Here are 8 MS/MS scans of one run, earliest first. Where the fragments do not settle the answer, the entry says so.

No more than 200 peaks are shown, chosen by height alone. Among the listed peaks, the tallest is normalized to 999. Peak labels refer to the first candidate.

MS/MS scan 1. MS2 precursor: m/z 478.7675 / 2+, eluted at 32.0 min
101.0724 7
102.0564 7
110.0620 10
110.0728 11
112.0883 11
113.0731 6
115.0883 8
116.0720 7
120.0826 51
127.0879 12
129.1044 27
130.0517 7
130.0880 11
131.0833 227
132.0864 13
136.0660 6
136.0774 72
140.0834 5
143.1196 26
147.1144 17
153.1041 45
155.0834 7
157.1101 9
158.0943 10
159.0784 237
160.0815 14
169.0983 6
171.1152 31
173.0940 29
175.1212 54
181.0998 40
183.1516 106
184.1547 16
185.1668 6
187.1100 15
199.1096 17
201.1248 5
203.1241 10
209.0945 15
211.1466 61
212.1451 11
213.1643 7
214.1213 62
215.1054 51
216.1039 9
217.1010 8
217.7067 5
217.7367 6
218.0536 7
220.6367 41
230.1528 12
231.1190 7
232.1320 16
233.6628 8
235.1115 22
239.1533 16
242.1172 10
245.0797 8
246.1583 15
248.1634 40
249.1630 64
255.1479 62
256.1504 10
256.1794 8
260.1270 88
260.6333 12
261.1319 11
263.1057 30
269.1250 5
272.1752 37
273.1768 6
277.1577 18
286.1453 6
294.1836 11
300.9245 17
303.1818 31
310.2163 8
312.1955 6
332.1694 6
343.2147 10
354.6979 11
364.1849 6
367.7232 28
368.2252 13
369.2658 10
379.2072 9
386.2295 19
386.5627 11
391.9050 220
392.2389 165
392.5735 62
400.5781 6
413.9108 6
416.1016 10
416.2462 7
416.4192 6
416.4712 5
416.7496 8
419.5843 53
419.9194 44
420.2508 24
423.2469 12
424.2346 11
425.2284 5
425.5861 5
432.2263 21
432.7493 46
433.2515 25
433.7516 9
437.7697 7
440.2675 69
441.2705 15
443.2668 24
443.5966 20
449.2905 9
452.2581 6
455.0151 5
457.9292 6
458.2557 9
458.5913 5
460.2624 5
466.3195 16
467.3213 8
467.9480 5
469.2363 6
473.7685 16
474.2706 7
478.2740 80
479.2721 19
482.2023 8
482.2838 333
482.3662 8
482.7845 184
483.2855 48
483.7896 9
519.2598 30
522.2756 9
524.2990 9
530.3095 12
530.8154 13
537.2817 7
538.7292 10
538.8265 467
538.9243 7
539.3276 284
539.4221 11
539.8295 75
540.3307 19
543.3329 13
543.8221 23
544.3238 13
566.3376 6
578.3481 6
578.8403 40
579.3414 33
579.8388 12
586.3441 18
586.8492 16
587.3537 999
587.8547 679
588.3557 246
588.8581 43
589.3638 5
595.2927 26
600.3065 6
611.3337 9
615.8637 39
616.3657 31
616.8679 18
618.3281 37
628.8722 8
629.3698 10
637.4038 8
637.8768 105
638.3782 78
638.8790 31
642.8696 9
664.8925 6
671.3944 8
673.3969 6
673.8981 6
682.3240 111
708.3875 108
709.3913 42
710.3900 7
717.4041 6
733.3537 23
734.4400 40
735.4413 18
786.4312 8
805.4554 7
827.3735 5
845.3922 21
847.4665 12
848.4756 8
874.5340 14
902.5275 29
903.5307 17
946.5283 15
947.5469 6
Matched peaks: none made
Hits: not identified

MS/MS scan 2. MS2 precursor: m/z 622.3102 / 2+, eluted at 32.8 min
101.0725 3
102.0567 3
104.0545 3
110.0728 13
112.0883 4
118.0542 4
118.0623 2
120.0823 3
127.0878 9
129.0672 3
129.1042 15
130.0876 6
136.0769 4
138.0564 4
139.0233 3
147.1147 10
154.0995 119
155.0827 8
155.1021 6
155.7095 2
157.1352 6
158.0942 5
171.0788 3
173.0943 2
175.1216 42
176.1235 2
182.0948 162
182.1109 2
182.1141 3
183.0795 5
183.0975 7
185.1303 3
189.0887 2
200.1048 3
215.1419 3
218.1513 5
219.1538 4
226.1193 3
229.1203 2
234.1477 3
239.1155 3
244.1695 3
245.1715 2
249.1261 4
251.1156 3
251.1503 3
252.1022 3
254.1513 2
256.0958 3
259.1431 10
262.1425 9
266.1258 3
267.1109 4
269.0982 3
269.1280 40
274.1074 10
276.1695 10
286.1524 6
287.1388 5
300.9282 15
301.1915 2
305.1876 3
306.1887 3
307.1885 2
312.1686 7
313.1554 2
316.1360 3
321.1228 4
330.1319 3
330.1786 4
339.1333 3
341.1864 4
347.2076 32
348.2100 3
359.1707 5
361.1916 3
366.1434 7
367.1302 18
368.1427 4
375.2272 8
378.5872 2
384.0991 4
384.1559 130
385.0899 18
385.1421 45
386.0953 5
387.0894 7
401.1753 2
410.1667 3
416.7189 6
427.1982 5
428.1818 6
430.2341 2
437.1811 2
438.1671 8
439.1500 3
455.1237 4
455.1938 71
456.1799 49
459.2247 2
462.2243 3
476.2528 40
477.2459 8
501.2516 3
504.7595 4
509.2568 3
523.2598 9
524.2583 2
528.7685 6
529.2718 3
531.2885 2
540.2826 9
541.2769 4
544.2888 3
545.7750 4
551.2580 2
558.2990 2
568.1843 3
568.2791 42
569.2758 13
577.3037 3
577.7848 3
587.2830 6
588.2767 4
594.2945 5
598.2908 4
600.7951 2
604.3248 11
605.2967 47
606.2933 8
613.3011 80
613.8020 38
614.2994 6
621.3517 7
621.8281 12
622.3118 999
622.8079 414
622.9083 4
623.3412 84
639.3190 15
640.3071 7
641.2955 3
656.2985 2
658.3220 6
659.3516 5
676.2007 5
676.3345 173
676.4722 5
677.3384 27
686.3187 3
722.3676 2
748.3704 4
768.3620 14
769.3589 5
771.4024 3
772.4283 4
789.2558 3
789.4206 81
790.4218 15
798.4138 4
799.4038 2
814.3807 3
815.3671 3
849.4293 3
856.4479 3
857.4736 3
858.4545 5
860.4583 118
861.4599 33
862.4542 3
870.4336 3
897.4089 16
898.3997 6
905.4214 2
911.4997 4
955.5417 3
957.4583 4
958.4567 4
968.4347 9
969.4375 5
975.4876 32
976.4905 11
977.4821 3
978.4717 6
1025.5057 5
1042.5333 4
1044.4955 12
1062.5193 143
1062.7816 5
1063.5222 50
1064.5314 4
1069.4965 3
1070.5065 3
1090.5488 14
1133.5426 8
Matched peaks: none made
Hits: no confident match

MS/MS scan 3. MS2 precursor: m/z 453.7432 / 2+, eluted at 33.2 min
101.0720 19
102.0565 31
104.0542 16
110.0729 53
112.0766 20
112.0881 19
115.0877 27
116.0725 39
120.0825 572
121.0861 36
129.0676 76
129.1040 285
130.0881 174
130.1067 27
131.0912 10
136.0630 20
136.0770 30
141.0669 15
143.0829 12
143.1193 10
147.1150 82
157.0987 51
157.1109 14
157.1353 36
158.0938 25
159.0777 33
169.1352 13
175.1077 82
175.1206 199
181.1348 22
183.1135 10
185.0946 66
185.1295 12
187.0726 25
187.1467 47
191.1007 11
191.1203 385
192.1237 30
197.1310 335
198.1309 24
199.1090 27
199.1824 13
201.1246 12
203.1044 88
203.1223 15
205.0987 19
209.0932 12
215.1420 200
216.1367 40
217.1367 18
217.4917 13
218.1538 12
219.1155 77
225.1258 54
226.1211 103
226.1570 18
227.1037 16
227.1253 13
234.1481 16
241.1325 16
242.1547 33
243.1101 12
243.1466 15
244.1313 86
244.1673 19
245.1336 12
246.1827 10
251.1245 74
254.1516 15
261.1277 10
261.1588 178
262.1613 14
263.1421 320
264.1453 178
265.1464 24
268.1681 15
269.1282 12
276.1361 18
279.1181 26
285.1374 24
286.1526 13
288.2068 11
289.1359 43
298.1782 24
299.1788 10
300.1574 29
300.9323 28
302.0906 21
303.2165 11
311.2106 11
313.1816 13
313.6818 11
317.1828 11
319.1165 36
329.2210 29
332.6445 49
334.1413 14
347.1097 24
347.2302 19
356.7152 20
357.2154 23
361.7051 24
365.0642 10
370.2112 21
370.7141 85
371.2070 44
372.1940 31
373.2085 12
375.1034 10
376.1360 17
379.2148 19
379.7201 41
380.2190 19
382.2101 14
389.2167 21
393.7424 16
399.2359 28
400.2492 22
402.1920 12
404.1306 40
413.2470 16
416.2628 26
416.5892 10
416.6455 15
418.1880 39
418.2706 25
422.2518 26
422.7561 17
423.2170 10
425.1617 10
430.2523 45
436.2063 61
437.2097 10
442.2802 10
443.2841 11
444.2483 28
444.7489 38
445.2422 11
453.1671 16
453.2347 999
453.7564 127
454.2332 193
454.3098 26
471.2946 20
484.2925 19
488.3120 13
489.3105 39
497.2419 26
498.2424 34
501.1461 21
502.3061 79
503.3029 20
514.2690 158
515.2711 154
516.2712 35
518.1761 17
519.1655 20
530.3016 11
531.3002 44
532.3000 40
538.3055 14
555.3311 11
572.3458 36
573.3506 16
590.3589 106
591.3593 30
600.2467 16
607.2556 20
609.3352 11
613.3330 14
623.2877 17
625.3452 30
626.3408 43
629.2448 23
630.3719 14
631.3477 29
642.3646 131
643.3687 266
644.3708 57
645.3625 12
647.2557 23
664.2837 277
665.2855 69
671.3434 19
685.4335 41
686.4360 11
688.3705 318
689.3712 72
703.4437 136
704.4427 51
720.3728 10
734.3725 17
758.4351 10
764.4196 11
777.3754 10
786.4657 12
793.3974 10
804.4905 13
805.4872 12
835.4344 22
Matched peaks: none made
Hits: no confident match

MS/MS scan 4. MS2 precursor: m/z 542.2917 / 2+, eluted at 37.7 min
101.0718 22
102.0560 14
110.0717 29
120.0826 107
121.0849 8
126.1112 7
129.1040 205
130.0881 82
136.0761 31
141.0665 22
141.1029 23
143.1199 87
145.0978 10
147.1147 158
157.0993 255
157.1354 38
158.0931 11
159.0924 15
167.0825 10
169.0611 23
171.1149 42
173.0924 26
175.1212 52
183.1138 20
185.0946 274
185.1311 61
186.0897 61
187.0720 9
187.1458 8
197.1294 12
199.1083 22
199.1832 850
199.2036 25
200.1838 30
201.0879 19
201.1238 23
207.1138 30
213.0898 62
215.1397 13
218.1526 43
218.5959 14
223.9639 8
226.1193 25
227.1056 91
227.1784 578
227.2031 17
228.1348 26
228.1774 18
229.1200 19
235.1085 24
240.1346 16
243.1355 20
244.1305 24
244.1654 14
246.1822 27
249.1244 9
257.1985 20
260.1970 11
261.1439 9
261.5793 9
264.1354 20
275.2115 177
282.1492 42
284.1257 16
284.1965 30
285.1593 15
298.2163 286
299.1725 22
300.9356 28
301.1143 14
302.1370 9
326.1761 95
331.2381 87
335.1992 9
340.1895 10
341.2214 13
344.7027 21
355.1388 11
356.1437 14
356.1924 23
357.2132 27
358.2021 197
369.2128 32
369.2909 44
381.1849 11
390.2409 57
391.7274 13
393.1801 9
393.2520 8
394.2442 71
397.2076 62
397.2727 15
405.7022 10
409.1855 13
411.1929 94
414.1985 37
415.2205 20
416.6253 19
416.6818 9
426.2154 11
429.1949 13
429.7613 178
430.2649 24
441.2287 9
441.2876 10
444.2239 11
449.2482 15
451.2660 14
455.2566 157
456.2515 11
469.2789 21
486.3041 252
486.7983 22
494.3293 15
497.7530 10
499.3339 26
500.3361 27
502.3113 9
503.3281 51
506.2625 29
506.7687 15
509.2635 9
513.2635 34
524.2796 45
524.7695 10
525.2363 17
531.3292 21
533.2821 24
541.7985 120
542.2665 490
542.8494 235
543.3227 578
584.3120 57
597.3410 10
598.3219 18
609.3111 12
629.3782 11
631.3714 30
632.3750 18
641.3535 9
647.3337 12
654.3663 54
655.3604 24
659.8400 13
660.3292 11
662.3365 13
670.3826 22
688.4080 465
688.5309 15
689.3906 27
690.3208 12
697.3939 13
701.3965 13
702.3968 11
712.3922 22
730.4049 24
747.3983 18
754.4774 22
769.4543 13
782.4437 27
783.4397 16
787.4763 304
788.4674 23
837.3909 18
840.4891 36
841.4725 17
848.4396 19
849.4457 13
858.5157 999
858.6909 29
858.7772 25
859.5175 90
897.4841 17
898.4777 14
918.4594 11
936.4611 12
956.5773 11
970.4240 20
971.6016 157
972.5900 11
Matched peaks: none made
Hits: no confident match

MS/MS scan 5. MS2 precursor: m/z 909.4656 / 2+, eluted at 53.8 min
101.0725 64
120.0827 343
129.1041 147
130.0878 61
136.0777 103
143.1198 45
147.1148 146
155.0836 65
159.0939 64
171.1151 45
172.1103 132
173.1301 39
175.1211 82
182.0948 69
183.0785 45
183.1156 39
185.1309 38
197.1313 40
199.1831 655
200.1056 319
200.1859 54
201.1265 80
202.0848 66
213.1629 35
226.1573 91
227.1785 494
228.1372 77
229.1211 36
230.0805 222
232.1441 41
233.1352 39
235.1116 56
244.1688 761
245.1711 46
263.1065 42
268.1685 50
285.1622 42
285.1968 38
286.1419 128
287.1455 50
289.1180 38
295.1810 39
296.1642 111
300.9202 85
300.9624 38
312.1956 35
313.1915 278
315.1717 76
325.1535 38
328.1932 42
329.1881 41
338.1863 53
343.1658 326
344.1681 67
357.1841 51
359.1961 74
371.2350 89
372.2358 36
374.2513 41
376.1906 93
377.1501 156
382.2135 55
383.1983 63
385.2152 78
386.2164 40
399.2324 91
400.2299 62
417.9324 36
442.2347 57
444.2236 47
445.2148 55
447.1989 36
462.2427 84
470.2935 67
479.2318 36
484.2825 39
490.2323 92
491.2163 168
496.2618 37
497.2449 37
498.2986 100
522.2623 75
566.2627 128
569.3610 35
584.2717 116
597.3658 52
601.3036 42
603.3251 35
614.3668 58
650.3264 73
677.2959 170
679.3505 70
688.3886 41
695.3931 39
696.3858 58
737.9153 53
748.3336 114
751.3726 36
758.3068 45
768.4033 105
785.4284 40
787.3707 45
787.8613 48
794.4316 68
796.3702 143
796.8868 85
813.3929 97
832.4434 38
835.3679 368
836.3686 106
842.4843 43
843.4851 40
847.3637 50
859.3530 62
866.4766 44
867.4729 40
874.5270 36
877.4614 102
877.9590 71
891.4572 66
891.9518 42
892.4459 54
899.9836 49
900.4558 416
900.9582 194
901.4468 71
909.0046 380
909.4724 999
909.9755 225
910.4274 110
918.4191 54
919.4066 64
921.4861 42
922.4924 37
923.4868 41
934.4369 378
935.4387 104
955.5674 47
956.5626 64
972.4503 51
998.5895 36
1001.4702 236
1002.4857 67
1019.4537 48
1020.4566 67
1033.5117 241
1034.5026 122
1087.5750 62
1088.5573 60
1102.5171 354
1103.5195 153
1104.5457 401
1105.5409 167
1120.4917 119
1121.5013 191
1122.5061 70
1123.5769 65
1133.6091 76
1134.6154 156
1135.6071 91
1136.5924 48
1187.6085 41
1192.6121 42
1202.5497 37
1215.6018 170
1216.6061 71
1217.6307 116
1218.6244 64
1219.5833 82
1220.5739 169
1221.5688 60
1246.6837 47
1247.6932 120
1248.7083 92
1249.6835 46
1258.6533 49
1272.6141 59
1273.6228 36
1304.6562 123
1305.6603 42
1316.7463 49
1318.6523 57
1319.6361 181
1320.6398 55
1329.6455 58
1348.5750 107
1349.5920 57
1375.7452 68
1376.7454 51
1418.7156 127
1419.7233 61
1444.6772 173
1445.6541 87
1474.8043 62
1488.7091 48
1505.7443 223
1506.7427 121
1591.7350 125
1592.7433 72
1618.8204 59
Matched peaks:
101.0725 a1
129.1041 y1-H2O
130.0878 y1-NH3
147.1148 y1
159.0939 Imm-W
172.1103 a2
182.0948 b2-H2O
183.0785 b2-NH3
200.1056 b2
285.1968 a3
289.1180 internal SNS
295.1810 b3-H2O
296.1642 b3-NH3
313.1915 b3
315.1717 internal ISN
371.2350 internal SLAV
372.2358 internal SLAV iso1
376.1906 y3
382.2135 b4-H2O
383.1983 b4-NH3
491.2163 y4
496.2618 b5-H2O
497.2449 b5-NH3
584.2717 b6-NH3
601.3036 b6
677.2959 y5
748.3336 y6
768.4033 b8-NH3
785.4284 b8
835.3679 y7
836.3686 y7 iso1
866.4766 b9-H2O
867.4729 b9-H2O iso1
900.4558 precursor-H2O^2+
900.9582 precursor-H2O^2+ iso1
909.4724 precursor^2+
909.9755 precursor^2+ iso1
934.4369 y8
935.4387 y8 iso1
1033.5117 y9
1104.5457 y10
1105.5409 y10 iso1
1217.6307 y11
1218.6244 y11 iso1
1304.6562 y12
1305.6603 y12 iso1
1418.7156 y13
1419.7233 y13 iso1
1488.7091 y14-NH3
1505.7443 y14
1506.7427 y14 iso1
1618.8204 y15
Hits:
#1 QAISNSLAVVSAWDNDK: 99%
Monoisotopic mass: 1816.8955 Da
Cleavages seen: 14 of 16
Protein match: Acetyltransferase, GNAT family (C122C_0710, A0ABP2B5Q5)
Taxon: Leuconostoc gasicomitatum
Probable co-eluting peptide: GLDIVVVTTAQNDEEGR/2 at m/z 908.47, with b2 171.1151, y1 175.1211, y2 232.1441, b3 286.1419, y4 490.2323, b5 498.2986, b6 597.3658, y7 847.3637, y9 1019.4537

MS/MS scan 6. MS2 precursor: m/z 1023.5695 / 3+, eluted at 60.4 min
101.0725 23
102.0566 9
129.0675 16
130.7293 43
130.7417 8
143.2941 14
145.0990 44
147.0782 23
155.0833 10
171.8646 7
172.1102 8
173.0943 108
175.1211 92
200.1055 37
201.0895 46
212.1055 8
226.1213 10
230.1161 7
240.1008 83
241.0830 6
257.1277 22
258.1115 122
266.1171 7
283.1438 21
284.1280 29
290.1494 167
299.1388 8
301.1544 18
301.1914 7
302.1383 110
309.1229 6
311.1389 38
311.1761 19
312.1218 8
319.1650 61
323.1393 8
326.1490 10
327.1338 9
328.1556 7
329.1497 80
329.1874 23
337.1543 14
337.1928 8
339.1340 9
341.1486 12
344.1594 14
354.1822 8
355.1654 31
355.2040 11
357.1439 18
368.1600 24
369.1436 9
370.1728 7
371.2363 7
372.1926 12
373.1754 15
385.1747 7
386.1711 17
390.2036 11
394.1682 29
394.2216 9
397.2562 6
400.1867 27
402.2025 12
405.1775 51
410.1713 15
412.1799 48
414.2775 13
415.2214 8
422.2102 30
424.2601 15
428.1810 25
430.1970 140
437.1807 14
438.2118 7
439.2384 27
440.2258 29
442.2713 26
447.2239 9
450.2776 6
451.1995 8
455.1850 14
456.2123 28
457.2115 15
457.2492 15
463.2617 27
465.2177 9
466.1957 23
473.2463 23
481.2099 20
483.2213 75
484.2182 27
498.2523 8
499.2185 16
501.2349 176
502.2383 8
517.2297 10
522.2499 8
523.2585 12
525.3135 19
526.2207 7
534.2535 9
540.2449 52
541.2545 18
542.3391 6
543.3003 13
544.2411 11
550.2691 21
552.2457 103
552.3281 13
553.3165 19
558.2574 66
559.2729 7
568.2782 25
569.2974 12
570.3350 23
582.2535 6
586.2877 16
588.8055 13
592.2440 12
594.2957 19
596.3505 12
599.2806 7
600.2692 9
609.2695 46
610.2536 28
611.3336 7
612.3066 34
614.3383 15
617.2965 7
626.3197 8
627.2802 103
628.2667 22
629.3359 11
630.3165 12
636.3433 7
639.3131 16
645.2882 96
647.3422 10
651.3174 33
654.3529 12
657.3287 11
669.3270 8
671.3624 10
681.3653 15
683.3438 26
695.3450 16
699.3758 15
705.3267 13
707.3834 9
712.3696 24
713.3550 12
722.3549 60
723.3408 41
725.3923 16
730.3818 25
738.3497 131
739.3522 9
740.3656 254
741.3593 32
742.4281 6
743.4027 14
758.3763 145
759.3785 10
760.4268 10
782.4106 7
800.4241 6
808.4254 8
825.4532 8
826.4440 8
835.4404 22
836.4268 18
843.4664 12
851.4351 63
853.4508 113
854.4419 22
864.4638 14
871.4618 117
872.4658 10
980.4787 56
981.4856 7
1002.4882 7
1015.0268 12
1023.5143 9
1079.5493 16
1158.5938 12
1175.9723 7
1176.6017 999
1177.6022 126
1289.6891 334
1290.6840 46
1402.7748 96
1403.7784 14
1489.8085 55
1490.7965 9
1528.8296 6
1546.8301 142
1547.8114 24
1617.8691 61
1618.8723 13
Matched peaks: none made
Hits: no peptide assigned

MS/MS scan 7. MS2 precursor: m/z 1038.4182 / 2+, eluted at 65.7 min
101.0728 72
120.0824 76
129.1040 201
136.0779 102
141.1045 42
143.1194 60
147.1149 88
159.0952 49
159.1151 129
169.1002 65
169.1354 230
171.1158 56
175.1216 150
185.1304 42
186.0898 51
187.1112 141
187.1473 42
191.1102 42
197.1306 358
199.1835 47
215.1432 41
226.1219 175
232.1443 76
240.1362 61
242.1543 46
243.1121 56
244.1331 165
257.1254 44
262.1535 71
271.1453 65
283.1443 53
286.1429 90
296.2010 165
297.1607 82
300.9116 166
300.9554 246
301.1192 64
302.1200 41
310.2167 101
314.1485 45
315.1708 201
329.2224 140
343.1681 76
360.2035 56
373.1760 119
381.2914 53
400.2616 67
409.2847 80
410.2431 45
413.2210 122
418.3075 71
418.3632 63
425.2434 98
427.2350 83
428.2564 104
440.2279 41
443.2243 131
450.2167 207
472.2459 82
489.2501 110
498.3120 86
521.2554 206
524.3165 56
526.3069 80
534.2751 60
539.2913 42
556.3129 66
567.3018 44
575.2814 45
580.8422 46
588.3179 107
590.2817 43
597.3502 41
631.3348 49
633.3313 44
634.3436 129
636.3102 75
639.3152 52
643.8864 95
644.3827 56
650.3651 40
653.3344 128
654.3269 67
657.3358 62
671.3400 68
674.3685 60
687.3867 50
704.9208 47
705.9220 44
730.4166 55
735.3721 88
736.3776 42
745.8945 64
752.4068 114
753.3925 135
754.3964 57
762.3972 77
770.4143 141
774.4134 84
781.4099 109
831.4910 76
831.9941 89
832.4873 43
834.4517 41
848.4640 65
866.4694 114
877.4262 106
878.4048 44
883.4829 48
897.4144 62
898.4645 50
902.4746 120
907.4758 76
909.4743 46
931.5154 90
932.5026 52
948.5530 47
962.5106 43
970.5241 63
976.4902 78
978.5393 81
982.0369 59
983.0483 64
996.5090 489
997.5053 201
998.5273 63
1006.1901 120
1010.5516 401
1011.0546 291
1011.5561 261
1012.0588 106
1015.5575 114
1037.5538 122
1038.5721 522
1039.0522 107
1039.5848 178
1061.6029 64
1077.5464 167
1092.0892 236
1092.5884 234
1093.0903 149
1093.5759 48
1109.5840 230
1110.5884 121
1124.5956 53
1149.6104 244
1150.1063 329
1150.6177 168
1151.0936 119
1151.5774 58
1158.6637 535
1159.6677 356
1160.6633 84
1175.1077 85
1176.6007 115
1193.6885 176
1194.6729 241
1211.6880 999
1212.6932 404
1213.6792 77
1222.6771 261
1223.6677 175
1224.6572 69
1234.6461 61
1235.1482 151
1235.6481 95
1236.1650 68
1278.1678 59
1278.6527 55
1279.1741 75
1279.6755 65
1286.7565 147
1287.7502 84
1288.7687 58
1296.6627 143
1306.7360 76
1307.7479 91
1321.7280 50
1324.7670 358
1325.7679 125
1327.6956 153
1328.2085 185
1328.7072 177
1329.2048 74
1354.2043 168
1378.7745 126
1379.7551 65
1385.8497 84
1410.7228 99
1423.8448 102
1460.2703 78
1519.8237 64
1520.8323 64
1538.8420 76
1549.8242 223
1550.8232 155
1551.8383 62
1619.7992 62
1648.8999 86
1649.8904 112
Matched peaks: none made
Hits: unidentified

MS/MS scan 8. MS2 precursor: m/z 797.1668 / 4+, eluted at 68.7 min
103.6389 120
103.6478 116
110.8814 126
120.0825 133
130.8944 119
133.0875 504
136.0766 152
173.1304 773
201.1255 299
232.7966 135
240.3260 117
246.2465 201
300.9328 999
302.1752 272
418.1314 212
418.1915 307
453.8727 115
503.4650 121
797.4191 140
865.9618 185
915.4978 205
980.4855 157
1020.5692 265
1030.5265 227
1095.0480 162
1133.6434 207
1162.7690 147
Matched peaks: none made
Hits: no confident match

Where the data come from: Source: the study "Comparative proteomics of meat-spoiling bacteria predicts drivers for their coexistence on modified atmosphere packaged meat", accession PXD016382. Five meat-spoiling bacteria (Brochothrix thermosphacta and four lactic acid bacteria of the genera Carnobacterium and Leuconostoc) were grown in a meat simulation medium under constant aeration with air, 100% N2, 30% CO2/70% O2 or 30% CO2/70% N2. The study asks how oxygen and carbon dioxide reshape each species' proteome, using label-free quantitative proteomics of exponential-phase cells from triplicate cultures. For digestion, trypsin was used. Mass spectrometer: Q Exactive HF-X. Fragmentation method: HCD.